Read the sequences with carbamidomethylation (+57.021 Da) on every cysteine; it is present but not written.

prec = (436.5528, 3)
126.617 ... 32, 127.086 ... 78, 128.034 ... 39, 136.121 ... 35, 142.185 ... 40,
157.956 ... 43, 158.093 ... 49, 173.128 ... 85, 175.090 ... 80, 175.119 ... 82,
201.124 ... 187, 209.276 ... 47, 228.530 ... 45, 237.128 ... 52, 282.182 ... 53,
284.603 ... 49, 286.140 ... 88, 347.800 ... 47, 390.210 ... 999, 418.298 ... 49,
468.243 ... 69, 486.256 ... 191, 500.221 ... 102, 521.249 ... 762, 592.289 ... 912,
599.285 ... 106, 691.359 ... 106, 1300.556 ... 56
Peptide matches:
  VTVADMVAMGTGR 99%
PTMs: none | Formula: C53H94N16O18S2 | Mass error: -0.6 ppm | Intensity explained: 82% | Bonds covered: 7 of 12 | Source protein: Interferon-inducible double-stranded RNA-dependent protein kinase activator A homolog isoform X2 (LOC113498572, A0A7E5W1N8) | Stretches of unproven order: V1-T2, V3-D5, G10-G12
Fragment annotation:
175.119 y1
390.210 y4
521.249 y5
592.289 y6
691.359 y7
201.124 b2
486.256 b5
158.093 y1-NH3
282.182 b3-H2O
468.243 b5-H2O
599.285 b6-H2O
173.128 a2
286.140 int(VAD)

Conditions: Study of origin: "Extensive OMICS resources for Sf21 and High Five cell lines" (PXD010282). The study's record names Spodoptera frugiperda and Trichoplusia ni. Sample conditions: strain: High Five; material: cells; extract: tryptic peptides, high pH reversed-phase prefractionated; method: MaxQuant Andromeda peak list, HCD FTMS. Protease: trypsin. Fragment m/z values are singly charged equivalents where a charge could be assigned, and as recorded otherwise.